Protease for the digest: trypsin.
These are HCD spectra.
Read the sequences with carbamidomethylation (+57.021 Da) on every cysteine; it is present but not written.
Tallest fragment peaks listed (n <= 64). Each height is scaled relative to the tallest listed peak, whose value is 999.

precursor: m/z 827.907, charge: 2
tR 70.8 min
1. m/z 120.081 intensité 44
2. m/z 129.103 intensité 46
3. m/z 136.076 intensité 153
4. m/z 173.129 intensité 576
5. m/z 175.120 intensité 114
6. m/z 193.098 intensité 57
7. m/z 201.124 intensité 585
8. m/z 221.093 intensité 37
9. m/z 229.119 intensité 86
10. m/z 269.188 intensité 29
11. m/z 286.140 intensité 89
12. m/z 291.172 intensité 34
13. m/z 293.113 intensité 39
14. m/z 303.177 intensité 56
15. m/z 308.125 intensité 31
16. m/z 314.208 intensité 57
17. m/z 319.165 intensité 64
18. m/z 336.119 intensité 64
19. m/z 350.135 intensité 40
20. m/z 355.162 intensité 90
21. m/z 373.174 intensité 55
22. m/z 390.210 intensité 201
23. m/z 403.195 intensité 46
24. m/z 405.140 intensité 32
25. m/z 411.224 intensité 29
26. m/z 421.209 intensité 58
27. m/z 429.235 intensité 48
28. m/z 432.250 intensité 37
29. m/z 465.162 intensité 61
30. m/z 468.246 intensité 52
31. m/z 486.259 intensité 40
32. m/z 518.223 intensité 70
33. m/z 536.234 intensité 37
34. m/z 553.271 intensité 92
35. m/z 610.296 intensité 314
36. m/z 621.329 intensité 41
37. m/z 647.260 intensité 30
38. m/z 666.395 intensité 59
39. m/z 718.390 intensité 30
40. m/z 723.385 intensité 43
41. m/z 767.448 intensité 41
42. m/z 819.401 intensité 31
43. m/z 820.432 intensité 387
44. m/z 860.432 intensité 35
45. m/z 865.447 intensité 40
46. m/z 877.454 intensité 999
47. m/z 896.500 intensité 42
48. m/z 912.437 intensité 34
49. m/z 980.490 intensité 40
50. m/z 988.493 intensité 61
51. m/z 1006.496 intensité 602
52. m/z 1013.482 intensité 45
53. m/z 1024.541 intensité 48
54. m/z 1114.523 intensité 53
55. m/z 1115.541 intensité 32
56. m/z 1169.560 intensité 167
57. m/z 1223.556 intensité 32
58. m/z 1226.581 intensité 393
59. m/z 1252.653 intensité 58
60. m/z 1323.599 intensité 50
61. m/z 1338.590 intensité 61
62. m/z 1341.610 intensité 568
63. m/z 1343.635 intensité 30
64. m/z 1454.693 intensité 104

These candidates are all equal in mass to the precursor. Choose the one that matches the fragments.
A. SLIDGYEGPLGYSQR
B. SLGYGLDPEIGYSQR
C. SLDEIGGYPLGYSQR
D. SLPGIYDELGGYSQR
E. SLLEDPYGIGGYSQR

A, SLIDGYEGPLGYSQR.

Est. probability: 0.99
Peak identities: [(175.12, "y1"), (303.18, "y2"), (390.21, "y3"), (553.27, "y4"), (610.30, "y5"), (723.39, "y6"), (820.43, "y7"), (877.45, "y8"), (1006.50, "y9"), (1169.56, "y10"), (1226.58, "y11"), (1341.61, "y12"), (1454.69, "y13"), (201.12, "b2"), (314.21, "b3"), (429.24, "b4"), (486.26, "b5"), (860.43, "y8-NH3"), (988.49, "y9-H2O"), (1323.60, "y12-H2O"), (411.22, "b4-H2O"), (468.25, "b5-H2O"), (173.13, "a2"), (819.40, "p-NH3²⁺"), (193.10, "internal-GY-CO"), (221.09, "internal-GY"), (229.12, "internal-ID"), (286.14, "internal-IDG"), (293.11, "internal-YE"), (308.13, "internal-GYS"), (336.12, "internal-DGY"), (350.14, "internal-GYE"), (421.21, "internal-LGYS"), (465.16, "internal-DGYE"), (136.08, "Y immonium")]